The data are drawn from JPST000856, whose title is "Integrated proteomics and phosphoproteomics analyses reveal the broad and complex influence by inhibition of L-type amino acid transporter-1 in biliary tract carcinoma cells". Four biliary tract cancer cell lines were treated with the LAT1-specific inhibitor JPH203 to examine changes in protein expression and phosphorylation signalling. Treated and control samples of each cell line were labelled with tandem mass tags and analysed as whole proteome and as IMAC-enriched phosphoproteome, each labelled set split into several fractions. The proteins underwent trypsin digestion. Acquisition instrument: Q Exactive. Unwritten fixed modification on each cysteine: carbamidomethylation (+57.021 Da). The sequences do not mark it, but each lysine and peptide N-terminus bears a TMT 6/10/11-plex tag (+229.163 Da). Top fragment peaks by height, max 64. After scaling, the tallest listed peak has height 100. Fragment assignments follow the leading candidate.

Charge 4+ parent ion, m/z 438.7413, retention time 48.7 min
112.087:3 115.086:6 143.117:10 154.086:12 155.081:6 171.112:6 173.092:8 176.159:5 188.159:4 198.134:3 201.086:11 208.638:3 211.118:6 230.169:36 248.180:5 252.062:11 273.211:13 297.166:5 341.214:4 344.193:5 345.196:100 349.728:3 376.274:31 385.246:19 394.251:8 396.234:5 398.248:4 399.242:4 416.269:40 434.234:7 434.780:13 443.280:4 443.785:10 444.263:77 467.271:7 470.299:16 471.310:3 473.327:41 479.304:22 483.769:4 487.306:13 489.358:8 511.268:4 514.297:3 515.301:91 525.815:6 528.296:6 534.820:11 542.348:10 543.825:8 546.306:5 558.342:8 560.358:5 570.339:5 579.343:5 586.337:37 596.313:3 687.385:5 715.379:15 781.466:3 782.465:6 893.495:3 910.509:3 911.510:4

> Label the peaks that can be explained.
{"y1": 376.274, "y2": 473.327, "y5^2": 434.234, "y6^2": 483.769, "b1": 345.196, "b2": 444.263, "b3": 515.301, "b4": 586.337, "b5": 715.379, "y3-H3PO4": 542.348, "y4-H3PO4^2": 349.728, "y5-H3PO4^2": 385.246, "y6-H3PO4^2": 434.780, "y7-H3PO4^2": 470.299, "y8-H3PO4^2": 534.820, "y9-H3PO4^2": 570.339, "a2": 416.269, "a3": 487.306, "a4": 558.342, "a5": 687.385, "int(VA-CO)": 143.117, "int(VA)": 171.112, "int(AE-CO)": 173.092, "int(AE)": 201.086, "int(AVAR)": 398.248, "imm. R-NH3": 112.087, "intact tag": 230.169}

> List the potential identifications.
DVAAEAVARS(+79.97)PK
How sure: 99%
Close rivals: n/a

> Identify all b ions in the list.
b1, b2, b3, b4 and b5.

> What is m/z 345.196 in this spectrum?
That peak, m/z 345.196, is b1: the first residue (D), charge 1+.

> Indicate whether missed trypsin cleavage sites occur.
Count: 1. Location: after R9.